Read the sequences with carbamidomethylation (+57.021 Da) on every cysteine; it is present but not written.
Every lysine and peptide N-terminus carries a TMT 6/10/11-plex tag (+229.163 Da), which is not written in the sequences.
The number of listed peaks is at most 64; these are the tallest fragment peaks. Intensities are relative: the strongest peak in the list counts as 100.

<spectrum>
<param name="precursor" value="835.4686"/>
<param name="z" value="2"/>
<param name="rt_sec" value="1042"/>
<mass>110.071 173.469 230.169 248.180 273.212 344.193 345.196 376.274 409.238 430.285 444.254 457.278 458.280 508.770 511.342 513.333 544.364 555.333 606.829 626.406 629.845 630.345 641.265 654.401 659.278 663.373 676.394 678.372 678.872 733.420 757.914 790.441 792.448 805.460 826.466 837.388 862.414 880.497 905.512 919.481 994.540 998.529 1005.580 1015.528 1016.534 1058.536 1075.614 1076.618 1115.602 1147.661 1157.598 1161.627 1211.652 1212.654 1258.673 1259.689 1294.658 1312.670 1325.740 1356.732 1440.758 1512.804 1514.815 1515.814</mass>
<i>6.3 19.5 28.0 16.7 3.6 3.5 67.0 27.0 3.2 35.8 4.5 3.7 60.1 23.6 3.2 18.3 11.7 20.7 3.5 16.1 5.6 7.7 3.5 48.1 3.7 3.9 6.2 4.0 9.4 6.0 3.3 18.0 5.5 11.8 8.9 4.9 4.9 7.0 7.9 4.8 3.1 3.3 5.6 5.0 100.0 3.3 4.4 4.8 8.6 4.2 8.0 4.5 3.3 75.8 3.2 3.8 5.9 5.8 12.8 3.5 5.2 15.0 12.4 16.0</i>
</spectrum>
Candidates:
1. DIPVPEGGYHK [99%]
PTMs: only the fixed ones | Theoretical neutral mass: 1668.9241 Da | Error: -0.9 ppm | Matched intensity: 73% | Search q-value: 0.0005 | Order taken from the database: none
Labelled peaks: 376.274 y1+; 513.333 y2+; 676.394 y3+; 733.420 y4+; 790.441 y5+; 919.481 y6+; 1016.534 y7+; 508.770 y7++; 1115.602 y8+; 1212.654 y9+; 606.829 y9++; 1325.740 y10+; 663.373 y10++; 345.196 b1+; 458.280 b2+; 555.333 b3+; 654.401 b4+; 880.497 b6+; 994.540 b8+; 1157.598 b9+; 1294.658 b10+; 998.529 y7-H2O+; 430.285 a2+; 626.406 a4+; 826.466 p-H2O++; 641.265 internal PEGGYH; 110.071 imm H; 230.169 cleaved tag

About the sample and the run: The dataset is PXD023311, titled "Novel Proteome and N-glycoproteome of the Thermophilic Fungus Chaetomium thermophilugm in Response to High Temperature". In terms of species, the sample is from Thermochaetoides thermophila. Conditions of this sample: strain: CGMCC 3.17990; material: mycelium; medium: CCM medium; time: 3 days growth; temperature: 30, 50 and 55 °C mixed in one TMT set; fraction: 16. Digestion: trypsin. The peptide ions were fragmented by HCD; the mass spectrometer was Q Exactive Plus.